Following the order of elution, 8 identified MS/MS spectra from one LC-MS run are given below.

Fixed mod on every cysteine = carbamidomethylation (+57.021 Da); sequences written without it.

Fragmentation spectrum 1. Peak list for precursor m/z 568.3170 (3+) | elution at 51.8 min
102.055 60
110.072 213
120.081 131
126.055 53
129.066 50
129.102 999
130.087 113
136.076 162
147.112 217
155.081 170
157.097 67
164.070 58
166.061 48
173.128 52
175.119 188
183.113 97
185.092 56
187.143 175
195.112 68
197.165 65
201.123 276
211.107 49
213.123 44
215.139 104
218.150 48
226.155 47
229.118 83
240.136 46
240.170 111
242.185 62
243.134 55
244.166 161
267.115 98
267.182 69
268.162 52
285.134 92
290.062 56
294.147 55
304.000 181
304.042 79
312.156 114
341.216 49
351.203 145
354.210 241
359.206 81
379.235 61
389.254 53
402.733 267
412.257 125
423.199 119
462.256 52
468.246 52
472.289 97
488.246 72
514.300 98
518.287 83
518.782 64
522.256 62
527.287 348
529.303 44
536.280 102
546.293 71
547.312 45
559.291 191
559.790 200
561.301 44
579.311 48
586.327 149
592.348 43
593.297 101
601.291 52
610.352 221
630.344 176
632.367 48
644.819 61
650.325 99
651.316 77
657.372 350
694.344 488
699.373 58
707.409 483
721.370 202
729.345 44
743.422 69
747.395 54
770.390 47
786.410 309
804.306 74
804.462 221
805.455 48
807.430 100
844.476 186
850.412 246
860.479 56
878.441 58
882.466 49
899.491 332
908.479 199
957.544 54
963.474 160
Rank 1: LAKQEELSPPPTPAPK, probability 0.90
Chemical formula: C77H127N19O24; Share of listed intensity explained: 32%; Observed mass: 1701.929 Da
Annotation: y1 = 147.112; y2 = 244.166; y4 = 412.257; y6 = 610.352; y7 = 707.409; y7 2+ = 354.210; y8 = 804.462; y8 2+ = 402.733; b6 = 699.373; b8 = 899.491; y1-H2O = 129.102; y1-NH3 = 130.087; y2-H2O = 226.155; y6-H2O = 592.348; y15-H2O 2+ = 786.410; b8-NH3 = 882.466; internal PPPTPA = 561.301; immonium E = 102.055

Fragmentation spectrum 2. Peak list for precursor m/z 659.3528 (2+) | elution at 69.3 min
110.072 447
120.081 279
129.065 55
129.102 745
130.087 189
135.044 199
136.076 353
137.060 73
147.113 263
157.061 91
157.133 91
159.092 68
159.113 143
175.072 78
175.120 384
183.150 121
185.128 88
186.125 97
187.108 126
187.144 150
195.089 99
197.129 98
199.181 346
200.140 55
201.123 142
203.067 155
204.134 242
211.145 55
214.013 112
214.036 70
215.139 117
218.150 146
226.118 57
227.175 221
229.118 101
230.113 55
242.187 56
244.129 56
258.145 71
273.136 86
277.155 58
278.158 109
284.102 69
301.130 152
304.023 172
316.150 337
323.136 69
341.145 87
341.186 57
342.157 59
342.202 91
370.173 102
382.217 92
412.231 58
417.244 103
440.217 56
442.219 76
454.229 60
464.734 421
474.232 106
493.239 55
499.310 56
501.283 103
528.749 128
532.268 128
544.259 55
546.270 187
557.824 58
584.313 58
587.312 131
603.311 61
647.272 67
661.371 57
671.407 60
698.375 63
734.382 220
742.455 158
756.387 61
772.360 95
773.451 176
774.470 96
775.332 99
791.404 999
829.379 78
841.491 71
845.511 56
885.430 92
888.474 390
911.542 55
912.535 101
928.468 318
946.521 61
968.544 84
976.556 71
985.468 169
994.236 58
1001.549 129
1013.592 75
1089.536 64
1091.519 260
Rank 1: ILYHGFISPDR, probability 0.99
Chemical formula: C62H92N16O16; Share of listed intensity explained: 35%; Observed mass: 1316.691 Da
Annotation: y1 = 175.120; y4 = 474.232; y5 = 587.312; y6 = 734.382; y7 = 791.404; y8 = 928.468; y8 2+ = 464.734; y9 = 1091.519; y9 2+ = 546.270; b2 = 227.175; b5 = 584.313; y3-NH3 = 370.173; a2 = 199.181; internal HGF = 342.157; immonium H = 110.072; immonium F = 120.081; immonium Y = 136.076

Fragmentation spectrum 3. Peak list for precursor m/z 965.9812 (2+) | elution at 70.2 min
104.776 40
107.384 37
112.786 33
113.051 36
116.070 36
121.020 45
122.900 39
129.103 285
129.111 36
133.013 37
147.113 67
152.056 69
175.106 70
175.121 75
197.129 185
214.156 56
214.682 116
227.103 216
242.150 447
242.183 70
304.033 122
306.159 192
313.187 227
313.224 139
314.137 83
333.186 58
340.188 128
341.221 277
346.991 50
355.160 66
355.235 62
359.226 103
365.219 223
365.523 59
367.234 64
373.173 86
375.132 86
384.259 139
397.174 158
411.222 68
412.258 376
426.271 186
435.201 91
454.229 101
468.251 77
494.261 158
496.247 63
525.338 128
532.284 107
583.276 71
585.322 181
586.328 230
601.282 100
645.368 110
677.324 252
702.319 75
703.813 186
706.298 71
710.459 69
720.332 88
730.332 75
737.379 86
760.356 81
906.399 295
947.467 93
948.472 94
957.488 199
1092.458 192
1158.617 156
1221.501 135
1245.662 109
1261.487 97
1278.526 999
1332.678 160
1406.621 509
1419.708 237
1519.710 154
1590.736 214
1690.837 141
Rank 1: AAVVALKGEADNDIEEMR, probability 0.99
Chemical formula: C80H135N23O30S; Share of listed intensity explained: 46%; Observed mass: 1929.948 Da
Annotation: y1 = 175.121; y2 = 306.159; y3 = 435.201; y5 = 677.324; y7 = 906.399; y9 = 1092.458; y10 = 1221.501; y11 = 1278.526; y12 = 1406.621; y12 2+ = 703.813; y13 = 1519.710; y13 2+ = 760.356; y14 = 1590.736; b3 = 242.150; b4 = 341.221; b5 = 412.258; b6 = 525.338; b8 = 710.459; y11-NH3 = 1261.487; a3 = 214.156; a4 = 313.224; a5 = 384.259
Likely co-fragmented peptide: QLDGVSSSGGGGATIIAQGTR (2+, m/z 966.49): y3 = 333.186; y5 = 532.284; y6 = 645.368; y13 = 1158.617; y14 = 1245.662; y15 = 1332.678; y19 = 1690.837

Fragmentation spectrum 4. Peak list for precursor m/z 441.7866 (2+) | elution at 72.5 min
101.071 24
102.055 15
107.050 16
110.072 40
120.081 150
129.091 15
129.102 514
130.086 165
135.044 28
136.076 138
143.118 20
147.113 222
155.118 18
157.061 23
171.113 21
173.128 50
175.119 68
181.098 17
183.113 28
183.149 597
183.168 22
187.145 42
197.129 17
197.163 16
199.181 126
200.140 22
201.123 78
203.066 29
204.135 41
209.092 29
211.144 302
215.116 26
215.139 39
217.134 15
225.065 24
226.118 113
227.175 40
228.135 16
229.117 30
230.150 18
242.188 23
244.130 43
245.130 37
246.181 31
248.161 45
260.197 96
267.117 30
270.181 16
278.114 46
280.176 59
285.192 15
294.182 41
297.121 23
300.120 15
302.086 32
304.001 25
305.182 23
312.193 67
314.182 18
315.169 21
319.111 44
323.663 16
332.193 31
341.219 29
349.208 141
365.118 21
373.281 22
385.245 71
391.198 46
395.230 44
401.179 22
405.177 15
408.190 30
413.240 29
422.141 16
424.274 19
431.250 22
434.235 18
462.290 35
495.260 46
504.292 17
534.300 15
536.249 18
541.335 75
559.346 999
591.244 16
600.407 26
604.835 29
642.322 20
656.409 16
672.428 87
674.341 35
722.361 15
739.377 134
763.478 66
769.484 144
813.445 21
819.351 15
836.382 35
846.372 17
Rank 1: IPIPLTTK, probability 0.99
Chemical formula: C42H75N9O11; Share of listed intensity explained: 58%; Observed mass: 881.559 Da
Annotation: y1 = 147.113; y2 = 248.161; y3 = 349.208; y4 = 462.290; y5 = 559.346; y5 2+ = 280.176; y6 = 672.428; y7 = 769.484; y7 2+ = 385.245; b2 = 211.144; y1-H2O = 129.102; y1-NH3 = 130.086; y2-H2O = 230.150; y5-H2O = 541.335; a2 = 183.149; internal LT-CO = 187.145; internal LT-H2O = 197.129; internal LT = 215.139; internal PLT-H2O = 294.182; internal PLT = 312.193; internal PLTT = 413.240

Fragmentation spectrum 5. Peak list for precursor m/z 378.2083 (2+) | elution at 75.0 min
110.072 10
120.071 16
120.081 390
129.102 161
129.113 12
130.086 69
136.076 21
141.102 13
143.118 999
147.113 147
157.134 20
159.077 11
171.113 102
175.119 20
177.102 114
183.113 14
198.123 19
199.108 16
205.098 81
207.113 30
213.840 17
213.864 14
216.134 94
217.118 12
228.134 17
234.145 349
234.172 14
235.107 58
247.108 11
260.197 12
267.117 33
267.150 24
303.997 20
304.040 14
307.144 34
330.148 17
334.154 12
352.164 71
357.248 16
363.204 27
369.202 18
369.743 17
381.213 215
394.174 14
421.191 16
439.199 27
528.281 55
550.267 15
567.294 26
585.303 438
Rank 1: GLGFFSK, probability 0.99
Chemical formula: C37H54N8O9; Share of listed intensity explained: 88%; Observed mass: 754.402 Da
Annotation: y1 = 147.113; y2 = 234.145; y3 = 381.213; y4 = 528.281; y5 = 585.303; b2 = 171.113; b3 = 228.134; y1-H2O = 129.102; y1-NH3 = 130.086; y2-H2O = 216.134; y2-NH3 = 217.118; y3-H2O = 363.204; y5-H2O = 567.294; a2 = 143.118; precursor-H2O 2+ = 369.202; internal GF-CO = 177.102; internal GF = 205.098; internal FS-CO = 207.113; internal FS = 235.107; internal GFF = 352.164; internal GFFS = 439.199; immonium F = 120.081

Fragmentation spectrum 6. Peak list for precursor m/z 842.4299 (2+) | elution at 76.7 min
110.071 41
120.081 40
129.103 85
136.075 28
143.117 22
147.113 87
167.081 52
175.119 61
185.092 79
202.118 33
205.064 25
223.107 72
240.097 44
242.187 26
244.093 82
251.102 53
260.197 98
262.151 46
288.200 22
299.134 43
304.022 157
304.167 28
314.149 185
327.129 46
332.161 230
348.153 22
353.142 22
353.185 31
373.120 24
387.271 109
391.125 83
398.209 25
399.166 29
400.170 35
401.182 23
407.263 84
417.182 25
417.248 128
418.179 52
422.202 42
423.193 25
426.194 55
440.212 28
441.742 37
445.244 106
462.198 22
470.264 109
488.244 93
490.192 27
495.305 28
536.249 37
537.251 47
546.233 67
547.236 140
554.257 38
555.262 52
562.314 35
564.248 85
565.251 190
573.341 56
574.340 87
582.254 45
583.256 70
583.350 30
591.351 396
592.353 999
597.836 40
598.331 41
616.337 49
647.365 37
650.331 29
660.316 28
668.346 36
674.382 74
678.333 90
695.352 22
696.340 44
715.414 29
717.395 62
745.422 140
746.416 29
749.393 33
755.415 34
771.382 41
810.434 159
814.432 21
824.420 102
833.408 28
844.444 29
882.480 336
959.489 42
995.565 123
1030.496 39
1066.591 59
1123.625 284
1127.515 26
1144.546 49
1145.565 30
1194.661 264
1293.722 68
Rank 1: ADGM[+15.9949]VAGAIHATADVLR, probability 0.99
Chemical formula: C70H118N22O24S; Share of listed intensity explained: 28%; Observed mass: 1682.845 Da
Annotation: y1 = 175.119; y2 = 288.200; y3 = 387.271; y5 = 573.341; y6 = 674.382; y7 = 745.422; y8 = 882.480; y8 2+ = 441.742; y9 = 995.565; y10 = 1066.591; y11 = 1123.625; y11 2+ = 562.314; y12 = 1194.661; y12 2+ = 597.836; y13 = 1293.722; y13 2+ = 647.365; y15 2+ = 749.393; b3 = 244.093; b4 = 391.125; b5 = 490.192; y15-CH4SO 2+ = 717.395; b4-CH4SO = 327.129; b4-H2O = 373.120; b7-CH4SO = 554.257; a5 = 462.198; precursor-H2O 2+ = 833.408; immonium H = 110.071

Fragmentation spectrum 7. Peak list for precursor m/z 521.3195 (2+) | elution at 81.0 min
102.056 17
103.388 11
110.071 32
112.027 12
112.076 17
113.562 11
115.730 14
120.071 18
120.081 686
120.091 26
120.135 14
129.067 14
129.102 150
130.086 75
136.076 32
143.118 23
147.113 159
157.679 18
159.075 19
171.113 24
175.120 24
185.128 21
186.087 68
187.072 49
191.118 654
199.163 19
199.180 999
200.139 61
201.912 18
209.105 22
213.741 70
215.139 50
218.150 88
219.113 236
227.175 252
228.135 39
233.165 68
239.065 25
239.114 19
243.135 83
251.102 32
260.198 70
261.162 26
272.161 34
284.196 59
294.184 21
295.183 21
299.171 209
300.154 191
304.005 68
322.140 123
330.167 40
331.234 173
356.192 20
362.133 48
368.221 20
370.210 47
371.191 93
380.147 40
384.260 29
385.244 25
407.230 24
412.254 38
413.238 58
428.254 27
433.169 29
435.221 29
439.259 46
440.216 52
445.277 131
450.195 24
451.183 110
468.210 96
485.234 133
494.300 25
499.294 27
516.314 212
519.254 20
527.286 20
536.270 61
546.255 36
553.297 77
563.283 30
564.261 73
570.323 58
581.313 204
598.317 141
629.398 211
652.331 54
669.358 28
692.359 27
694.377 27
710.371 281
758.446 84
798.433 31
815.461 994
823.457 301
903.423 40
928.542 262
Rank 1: ILGEIANIAK, probability 0.99
Chemical formula: C47H84N12O14; Share of listed intensity explained: 48%; Observed mass: 1040.624 Da
Annotation: y1 = 147.113; y2 = 218.150; y3 = 331.234; y4 = 445.277; y5 = 516.314; y6 = 629.398; y7 = 758.446; y8 = 815.461; y9 = 928.542; b2 = 227.175; b3 = 284.196; b4 = 413.238; y1-H2O = 129.102; y1-NH3 = 130.086; y2-H2O = 200.139; y4-NH3 = 428.254; y8-NH3 = 798.433; b7-NH3 = 694.377; a2 = 199.180; a4 = 385.244; internal IAN = 299.171; internal LGE = 300.154; internal ANIA = 370.210; internal GEIA = 371.191; internal IANI = 412.254; immonium E = 102.056

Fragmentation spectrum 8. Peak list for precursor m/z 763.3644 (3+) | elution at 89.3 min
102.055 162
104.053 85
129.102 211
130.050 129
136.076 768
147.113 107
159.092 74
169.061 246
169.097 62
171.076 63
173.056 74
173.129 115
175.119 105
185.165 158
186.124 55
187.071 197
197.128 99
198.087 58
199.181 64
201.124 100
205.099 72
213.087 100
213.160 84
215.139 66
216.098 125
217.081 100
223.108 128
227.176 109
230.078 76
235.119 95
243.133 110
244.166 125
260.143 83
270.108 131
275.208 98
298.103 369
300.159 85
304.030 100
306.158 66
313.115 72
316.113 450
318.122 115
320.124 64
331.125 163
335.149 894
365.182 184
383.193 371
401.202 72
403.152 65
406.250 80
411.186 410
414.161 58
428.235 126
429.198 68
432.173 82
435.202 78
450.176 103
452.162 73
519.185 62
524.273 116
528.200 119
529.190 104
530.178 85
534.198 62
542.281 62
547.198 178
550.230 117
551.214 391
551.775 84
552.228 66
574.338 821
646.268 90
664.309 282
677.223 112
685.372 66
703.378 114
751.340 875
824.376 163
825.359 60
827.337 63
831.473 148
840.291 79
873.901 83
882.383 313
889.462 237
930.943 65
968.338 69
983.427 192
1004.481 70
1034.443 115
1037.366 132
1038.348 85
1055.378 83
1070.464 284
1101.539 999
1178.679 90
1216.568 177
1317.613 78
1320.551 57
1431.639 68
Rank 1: EGEILVTDNTDPDWEPAMKK, probability 0.99
Chemical formula: C99H154N24O36S; Share of listed intensity explained: 38%; Observed mass: 2287.071 Da
Annotation: y1 = 147.113; y2 = 275.208; y3 = 406.250; y5 = 574.338; y6 = 703.378; y7 = 889.462; y8 = 1004.481; y9 = 1101.539; y10 = 1216.568; y11 = 1317.613; y14 2+ = 824.376; y15 2+ = 873.901; b2 = 187.071; b3 = 316.113; b4 = 429.198; b5 = 542.281; y1-H2O = 129.102; y6-H2O = 685.372; b2-H2O = 169.061; b3-H2O = 298.103; b4-H2O = 411.186; b5-H2O = 524.273; a1 = 102.055; a4 = 401.202; internal TDN-H2O = 313.115; internal TDN = 331.125; internal PAMK = 428.235; internal TDNT = 432.173; immonium M = 104.053; immonium W = 159.092

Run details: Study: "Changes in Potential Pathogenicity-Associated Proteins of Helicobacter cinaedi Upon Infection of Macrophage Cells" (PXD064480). The sample comes from Helicobacter cinaedi CCUG 18818 = ATCC BAA-847. Sample details: strain: ATCC BAA-847. Digestion: trypsin. The mass spectrometer used for acquisition was Q Exactive HF.